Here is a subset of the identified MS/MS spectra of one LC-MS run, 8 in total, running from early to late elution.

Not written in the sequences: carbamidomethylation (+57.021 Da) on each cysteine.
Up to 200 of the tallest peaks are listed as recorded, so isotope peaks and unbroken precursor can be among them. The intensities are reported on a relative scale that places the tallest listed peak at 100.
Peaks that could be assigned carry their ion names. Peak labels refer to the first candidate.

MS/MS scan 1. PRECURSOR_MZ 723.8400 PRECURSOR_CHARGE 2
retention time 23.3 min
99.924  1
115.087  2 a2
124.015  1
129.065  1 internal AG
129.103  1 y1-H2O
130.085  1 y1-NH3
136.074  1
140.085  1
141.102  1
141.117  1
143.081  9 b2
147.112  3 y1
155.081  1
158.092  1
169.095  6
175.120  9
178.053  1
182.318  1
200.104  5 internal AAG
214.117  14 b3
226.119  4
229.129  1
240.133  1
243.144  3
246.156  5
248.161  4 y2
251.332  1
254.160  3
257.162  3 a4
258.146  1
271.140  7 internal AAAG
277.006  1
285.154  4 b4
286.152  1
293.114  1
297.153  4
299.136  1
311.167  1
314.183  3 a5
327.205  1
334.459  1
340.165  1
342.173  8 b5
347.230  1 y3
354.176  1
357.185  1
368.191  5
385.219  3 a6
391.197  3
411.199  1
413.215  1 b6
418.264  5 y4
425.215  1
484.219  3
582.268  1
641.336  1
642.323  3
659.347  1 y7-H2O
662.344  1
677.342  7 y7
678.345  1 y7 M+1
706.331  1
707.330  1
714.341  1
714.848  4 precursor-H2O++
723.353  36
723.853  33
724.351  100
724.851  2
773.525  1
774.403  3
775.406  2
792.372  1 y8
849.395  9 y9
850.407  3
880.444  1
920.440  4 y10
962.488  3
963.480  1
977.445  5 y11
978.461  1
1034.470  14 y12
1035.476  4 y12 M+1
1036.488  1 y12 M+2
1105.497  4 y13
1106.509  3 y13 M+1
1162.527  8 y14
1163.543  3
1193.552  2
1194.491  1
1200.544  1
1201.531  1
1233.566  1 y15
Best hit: AAAAGAGGAGDSGDAVTK
Reliability: 0.99
Lower-ranked matches: none close
Precursor error: -6.4 ppm
Intensity explained: 35%
Bond coverage: 14 of 17
From protein: SAGA complex subunit SPT8 (SPT8, P38915)

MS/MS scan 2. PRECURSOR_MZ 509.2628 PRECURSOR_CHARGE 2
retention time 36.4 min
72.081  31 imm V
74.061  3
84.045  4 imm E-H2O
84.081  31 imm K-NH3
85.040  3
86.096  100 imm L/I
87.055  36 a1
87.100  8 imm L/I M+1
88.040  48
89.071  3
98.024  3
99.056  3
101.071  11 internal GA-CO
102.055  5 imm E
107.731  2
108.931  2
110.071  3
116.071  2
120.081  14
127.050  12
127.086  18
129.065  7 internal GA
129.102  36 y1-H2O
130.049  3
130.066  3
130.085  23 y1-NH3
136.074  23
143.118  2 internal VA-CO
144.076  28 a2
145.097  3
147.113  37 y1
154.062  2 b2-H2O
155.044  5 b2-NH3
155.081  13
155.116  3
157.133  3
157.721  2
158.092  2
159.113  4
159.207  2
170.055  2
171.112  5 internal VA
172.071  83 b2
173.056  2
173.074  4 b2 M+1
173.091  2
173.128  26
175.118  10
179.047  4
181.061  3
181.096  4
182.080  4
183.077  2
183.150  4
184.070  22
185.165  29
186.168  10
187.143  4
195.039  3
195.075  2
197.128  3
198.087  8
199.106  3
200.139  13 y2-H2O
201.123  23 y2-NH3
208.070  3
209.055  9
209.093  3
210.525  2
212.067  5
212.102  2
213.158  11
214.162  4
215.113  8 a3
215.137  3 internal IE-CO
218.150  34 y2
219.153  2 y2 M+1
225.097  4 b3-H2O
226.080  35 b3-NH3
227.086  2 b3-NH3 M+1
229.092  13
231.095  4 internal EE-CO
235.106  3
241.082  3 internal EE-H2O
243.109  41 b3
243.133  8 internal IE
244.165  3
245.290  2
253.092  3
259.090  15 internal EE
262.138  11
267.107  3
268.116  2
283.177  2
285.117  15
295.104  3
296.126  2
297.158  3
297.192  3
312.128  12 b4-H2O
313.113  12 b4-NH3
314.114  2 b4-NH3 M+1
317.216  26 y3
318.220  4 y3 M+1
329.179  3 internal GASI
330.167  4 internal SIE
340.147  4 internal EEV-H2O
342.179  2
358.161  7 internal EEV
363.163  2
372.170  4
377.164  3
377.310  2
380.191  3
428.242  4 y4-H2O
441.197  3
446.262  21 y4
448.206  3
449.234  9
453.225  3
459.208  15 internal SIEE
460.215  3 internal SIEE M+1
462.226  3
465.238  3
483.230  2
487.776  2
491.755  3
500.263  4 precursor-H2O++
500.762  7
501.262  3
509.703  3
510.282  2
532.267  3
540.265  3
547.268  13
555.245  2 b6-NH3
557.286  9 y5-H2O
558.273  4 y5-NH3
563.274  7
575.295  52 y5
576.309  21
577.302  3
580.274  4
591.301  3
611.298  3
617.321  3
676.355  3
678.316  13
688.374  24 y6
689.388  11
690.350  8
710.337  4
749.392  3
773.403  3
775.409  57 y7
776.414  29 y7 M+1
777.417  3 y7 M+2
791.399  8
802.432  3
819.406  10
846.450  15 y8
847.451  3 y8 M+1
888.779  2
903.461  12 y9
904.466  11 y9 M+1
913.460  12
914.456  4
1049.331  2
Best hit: NGASIEEVAK
Reliability: 0.99
Lower-ranked matches: none close
Precursor error: -2.7 ppm
Intensity explained: 61%
Bond coverage: 9 of 9
From protein: Glycogen phosphorylase (GPH1, P06738)

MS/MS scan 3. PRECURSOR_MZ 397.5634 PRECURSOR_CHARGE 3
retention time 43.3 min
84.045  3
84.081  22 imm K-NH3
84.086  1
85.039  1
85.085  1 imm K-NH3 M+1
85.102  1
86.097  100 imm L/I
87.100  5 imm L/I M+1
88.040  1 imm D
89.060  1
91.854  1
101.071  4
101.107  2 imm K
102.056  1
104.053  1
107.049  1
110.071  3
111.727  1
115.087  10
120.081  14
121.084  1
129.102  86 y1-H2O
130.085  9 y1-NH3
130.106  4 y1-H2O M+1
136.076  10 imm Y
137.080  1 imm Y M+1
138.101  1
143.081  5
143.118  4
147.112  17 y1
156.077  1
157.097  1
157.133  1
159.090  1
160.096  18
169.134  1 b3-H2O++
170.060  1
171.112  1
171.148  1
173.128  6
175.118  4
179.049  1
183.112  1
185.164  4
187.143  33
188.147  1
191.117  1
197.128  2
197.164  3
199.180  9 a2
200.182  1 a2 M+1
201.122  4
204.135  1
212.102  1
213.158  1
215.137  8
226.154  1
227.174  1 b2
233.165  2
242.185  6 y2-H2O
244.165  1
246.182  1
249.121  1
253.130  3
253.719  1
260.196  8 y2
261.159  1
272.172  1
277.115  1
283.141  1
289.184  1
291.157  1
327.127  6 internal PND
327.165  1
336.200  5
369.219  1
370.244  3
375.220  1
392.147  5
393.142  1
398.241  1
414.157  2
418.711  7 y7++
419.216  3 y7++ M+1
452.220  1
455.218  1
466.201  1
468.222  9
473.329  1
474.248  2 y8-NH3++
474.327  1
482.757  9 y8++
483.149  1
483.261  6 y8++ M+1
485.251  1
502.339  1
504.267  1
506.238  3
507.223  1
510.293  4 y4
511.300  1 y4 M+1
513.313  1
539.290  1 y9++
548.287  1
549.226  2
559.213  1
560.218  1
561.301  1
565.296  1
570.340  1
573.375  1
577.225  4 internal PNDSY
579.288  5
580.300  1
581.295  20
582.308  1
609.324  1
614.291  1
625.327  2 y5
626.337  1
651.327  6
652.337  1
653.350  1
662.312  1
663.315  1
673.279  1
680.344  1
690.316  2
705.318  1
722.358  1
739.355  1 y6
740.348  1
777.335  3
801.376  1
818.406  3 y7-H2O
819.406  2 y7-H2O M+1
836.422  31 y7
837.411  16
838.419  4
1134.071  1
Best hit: IIKPNDSYIK
Reliability: 0.99
Lower-ranked matches: none close
Precursor error: -1.9 ppm
Intensity explained: 56%
Bond coverage: 8 of 9
From protein: Serine/threonine-protein phosphatase 2B catalytic subunit A1 (CNA1, P23287)

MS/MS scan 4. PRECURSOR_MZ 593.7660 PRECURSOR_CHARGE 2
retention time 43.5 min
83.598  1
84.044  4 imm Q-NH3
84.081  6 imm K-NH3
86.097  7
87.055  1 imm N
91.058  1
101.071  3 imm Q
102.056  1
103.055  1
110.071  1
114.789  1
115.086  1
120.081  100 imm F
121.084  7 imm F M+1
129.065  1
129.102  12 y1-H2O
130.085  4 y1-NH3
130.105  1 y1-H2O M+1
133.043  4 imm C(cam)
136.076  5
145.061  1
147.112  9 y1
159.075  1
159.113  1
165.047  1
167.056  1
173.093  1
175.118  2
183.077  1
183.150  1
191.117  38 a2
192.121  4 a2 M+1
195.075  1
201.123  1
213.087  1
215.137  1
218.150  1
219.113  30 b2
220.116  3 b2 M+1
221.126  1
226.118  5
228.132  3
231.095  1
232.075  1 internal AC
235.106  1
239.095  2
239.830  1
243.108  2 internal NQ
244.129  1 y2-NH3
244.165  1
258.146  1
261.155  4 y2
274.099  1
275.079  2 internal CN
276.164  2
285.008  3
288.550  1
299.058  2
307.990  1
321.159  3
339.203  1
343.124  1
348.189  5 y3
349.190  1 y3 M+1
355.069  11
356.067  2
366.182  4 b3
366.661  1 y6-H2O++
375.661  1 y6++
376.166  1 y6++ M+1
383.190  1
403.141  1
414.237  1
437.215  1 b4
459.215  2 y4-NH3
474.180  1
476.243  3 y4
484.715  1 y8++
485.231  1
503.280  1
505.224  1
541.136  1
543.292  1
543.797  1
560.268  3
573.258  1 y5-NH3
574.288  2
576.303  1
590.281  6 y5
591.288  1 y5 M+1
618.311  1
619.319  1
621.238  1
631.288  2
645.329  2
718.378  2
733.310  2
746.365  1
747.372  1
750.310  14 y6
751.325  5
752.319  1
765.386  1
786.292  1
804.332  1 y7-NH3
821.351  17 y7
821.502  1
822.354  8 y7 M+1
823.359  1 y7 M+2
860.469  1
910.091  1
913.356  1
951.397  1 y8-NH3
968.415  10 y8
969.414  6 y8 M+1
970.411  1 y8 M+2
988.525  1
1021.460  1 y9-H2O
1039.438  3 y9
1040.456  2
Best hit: FAFACNQSNK
Reliability: 0.99
Lower-ranked matches: none close
Precursor error: -5.3 ppm
Intensity explained: 74%
Bond coverage: 9 of 9
From protein: Replication factor C subunit 4 (RFC4, P40339)

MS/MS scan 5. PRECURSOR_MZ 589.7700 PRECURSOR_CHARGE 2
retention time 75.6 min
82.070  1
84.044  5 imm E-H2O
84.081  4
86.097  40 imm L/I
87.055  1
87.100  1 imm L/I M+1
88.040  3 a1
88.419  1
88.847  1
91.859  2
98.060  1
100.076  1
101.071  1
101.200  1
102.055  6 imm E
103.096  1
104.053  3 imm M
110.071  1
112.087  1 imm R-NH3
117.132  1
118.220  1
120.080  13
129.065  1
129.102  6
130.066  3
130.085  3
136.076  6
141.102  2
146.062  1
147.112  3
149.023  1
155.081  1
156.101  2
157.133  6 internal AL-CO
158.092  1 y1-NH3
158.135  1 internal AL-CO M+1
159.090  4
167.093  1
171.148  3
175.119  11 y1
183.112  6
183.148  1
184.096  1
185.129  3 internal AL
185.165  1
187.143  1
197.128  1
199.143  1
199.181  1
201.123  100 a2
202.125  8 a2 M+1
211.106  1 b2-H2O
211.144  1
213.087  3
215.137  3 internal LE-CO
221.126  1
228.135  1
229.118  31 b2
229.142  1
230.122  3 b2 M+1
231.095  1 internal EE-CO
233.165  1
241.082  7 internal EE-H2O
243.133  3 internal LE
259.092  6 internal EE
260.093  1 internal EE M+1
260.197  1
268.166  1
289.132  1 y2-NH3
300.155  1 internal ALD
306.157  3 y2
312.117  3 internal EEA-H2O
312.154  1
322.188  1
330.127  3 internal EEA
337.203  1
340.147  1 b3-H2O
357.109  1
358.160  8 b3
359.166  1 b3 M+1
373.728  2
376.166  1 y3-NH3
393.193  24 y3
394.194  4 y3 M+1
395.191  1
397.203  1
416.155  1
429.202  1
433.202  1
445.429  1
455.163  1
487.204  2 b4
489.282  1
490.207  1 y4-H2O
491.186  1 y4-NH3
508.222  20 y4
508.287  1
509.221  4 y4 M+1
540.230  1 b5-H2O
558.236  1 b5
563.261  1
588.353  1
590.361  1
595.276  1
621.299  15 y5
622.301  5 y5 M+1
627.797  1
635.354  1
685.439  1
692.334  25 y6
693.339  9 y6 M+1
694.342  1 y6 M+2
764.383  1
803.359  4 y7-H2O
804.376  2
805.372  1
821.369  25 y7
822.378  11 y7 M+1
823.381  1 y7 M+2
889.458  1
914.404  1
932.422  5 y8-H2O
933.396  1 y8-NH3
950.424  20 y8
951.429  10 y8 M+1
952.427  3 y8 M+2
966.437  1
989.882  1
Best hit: DLEEALDSMR
Reliability: 0.99
Lower-ranked matches: none close
Precursor error: -2.6 ppm
Intensity explained: 81%
Bond coverage: 8 of 9
From protein: Catabolic L-serine/threonine dehydratase (CHA1, P25379)

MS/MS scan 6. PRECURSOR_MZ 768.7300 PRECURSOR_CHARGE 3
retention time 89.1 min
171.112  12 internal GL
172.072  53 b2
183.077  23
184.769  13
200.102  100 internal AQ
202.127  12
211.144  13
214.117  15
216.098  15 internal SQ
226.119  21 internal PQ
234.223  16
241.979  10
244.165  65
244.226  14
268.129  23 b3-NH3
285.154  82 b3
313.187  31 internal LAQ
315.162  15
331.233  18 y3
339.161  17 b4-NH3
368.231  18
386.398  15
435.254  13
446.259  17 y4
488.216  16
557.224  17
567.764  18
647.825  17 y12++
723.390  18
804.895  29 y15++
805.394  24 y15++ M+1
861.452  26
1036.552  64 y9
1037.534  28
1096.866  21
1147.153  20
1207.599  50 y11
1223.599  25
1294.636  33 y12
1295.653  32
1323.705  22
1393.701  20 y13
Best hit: NGLAQLVSQVSGNPQDHIDALK
Reliability: 0.90
Lower-ranked matches: none close
Precursor error: -8.2 ppm
Intensity explained: 56%
Bond coverage: 9 of 21
From protein: General transcription and DNA repair factor IIH subunit SSL1 (SSL1, Q04673)

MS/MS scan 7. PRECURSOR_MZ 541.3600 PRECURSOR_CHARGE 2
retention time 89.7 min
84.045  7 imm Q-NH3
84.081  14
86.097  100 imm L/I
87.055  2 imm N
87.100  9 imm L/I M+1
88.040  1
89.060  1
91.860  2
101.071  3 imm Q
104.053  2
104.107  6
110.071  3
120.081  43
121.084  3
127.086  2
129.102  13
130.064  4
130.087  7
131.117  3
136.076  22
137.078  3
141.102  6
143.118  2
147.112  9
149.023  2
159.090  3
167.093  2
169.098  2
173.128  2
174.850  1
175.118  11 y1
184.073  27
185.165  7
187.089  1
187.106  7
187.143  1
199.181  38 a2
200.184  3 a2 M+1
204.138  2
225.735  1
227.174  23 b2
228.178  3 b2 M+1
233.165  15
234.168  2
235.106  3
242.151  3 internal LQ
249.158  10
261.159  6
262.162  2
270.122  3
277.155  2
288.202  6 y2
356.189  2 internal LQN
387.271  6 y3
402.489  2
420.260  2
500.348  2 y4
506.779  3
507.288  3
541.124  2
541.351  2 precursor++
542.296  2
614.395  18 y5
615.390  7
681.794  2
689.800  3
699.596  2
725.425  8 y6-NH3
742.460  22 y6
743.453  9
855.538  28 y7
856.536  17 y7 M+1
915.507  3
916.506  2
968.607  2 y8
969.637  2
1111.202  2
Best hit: LLLQNLVIR
Reliability: 0.90
Lower-ranked matches: none close
Precursor error: +3.3 ppm
Intensity explained: 52%
Bond coverage: 8 of 8
From protein: Ataxin-10 homolog (CTR86, P25355)

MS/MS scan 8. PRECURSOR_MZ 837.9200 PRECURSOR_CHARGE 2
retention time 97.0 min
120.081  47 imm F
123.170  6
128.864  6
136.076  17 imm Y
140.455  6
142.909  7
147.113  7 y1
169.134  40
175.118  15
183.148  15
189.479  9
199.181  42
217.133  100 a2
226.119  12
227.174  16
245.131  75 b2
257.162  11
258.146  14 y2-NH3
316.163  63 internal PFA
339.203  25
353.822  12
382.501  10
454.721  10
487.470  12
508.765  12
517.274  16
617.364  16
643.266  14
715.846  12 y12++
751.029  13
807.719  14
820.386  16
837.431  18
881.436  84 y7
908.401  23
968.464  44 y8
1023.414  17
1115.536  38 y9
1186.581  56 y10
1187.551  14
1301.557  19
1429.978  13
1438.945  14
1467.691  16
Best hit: IMPFAFSPQFAYQK
Reliability: 0.90
Lower-ranked matches: none close
Precursor error: -1.3 ppm
Intensity explained: 53%
Bond coverage: 6 of 13
From protein: Protein FMP27, mitochondrial (FMP27, Q06179)

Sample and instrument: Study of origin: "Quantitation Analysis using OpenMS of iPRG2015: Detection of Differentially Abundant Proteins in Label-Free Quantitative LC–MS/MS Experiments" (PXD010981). The sample is from Saccharomyces cerevisiae. Recorded for this sample: strain: S288c (ATCC 204508); material: tryptic digest of whole cells with spiked-in protein digests; spike-in mixture: sample 1. The proteins had been digested by trypsin. MS2 spectra: HCD, acquired on Q Exactive.